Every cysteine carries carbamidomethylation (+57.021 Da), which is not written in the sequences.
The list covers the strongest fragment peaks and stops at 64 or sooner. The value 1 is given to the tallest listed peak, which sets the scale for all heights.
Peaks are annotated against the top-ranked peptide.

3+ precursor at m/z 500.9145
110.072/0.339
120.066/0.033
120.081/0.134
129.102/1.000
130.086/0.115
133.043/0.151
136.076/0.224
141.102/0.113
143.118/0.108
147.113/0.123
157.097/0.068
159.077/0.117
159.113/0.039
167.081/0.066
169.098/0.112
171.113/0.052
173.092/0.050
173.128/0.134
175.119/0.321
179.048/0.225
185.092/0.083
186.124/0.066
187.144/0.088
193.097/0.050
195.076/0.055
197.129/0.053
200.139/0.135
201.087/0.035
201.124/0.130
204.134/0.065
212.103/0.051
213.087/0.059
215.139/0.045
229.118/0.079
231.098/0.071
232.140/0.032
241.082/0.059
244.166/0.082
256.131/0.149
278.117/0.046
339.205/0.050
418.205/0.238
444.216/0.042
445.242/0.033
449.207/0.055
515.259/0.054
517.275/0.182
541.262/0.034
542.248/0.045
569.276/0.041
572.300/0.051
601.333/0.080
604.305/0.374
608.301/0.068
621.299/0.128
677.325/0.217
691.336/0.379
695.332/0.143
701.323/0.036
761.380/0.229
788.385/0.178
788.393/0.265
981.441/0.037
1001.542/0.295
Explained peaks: 175.119 [y1] | 418.205 [y3] | 517.275 [y4] | 604.305 [y5] | 691.336 [y6] | 788.393 [y7] | 241.082 [b2-18] | 608.301 [b6-18] | 695.332 [b7-18] | 231.098 [a2] | 256.131 [internal PAS]
Best match: EEAKPASPSSVQDR
Estimated confidence: highly likely
Modifications: none
Calculated mass: 1499.7216 Da
Precursor mass error: +0.0 ppm
Intensity explained: 27%

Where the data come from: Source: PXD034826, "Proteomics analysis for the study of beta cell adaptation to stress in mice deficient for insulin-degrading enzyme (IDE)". Material from Mus musculus was analysed. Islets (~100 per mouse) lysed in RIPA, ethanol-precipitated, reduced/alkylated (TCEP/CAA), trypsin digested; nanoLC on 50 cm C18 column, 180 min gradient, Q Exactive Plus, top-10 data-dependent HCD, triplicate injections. Recorded for this sample: strain: NOD; material: pancreatic islets. Peptides were generated by digestion with trypsin. Fragment m/z values are singly charged equivalents where a charge could be assigned, and as recorded otherwise.